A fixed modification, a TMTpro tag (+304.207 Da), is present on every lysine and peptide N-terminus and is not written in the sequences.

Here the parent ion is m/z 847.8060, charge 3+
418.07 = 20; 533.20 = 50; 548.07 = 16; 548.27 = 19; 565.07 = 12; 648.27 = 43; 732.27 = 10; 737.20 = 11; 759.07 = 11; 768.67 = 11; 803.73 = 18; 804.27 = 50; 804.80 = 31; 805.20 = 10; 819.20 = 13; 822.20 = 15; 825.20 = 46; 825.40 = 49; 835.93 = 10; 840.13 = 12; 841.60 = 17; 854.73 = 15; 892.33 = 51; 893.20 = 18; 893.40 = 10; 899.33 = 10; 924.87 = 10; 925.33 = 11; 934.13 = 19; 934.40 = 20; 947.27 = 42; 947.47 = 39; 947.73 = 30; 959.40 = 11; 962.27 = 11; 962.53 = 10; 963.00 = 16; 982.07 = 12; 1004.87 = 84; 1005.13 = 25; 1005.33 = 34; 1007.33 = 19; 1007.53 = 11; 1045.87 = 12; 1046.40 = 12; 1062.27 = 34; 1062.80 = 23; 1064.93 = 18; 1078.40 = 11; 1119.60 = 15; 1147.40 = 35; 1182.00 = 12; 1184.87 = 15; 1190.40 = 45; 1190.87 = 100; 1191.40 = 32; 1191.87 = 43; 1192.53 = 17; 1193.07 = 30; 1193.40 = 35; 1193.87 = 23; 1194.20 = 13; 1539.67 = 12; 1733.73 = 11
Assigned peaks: 892.33 [y5], 1007.33 [y6], 1078.40 [y7], 804.27 [y9++], 840.13 [y10++], 947.27 [y12++], 1004.87 [y13++], 1062.27 [y14++], 418.07 [b1], 533.20 [b2], 648.27 [b3], 934.40 [b6], 732.27 [b8++], 825.40 [b10++], 925.33 [b12++], 1046.40 [b14++], 548.27 [y2-NH3], 759.07 [b9-H2O++], 893.20 [y5 iso1]
Peptide call: LN(deam)DSQAPKADAQQNK
Certainty: very high, 98%
Other contenders: -
Modified residues: deamidation on N2
Chemical formula: C90[13C]21H184N24[15N]6O36
Calculated mass: 2540.4016 Da
Precursor mass error: -2.1 ppm
Share of listed intensity explained: 37%
Protein: Immunoglobulin G-binding protein A (spa, P38507)
Taxon: Staphylococcus aureus
Stretches of unproven order: S4-Q5, P7-K8, A11-Q12, Q13-N14

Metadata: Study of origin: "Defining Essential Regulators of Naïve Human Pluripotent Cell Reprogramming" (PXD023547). The sample is from Homo sapiens. The sample: material: pluripotent stem cell chromatin; extract: anti-PCGF3+5 chromatin immunoprecipitation (RIME). Digestion protease: trypsin. These are CID spectra acquired on Orbitrap Fusion Lumos. MS2 resolution: low (0.5 m/z tolerance).